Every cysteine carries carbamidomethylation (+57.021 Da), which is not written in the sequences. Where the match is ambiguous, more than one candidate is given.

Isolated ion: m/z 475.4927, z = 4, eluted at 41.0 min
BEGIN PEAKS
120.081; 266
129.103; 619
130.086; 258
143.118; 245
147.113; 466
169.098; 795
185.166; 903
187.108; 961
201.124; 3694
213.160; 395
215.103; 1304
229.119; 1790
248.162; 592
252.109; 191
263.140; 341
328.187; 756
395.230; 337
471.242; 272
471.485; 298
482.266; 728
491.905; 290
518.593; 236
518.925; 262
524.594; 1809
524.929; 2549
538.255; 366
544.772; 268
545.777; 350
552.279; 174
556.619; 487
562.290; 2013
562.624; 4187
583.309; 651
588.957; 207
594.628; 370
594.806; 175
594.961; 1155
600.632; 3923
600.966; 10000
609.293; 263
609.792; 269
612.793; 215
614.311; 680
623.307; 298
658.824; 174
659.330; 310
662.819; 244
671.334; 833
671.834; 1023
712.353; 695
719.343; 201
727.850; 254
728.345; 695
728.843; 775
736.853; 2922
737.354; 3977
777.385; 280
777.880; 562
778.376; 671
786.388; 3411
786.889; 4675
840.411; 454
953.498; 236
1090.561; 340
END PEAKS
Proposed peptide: VDIVMNHHLQETSFTK (99%)
PTMs: none
Elemental formula: C83H131N23O26S
Error: +3.2 ppm
Backbone bonds with an ion: 15 of 15
From protein: Translationally-controlled tumor protein (TPT1, P13693)
Neutral mass: 1897.942 Da
Fragment ions:
y1 +K 147.113
y2 +T 248.162
y3 +F 395.230
y4 +S 482.266
y5 +T 583.309
y6 +E 712.353
y7 +Q 840.411
y8 +L 953.498
y9 +H 1090.561
y9++ 545.777
y10++ +H 614.311
y11++ +N 671.334
y12++ +M 736.853
y13++ +V 786.388
y13+++ 524.594
y14+++ +I 562.290
y15+++ +D 600.632
b2 +VD 215.103
b3 +I 328.187
b11++ 658.824
y1-H2O 129.103
y1-NH3 130.086
y11-NH3++ 662.819
y12-H2O++ 727.850
y12-NH3++ 728.345
y13-H2O++ 777.385
y13-NH3++ 777.880
a2 187.108
p-NH3++++ 471.242
Imm-F 120.081
y13+++ M+1 524.929
y11++ M+1 671.834
y12-NH3++ M+1 728.843
y12++ M+1 737.354
y13-NH3++ M+1 778.376
y13++ M+1 786.889

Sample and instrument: The sample was taken from Homo sapiens. The data were collected using HCD fragmentation.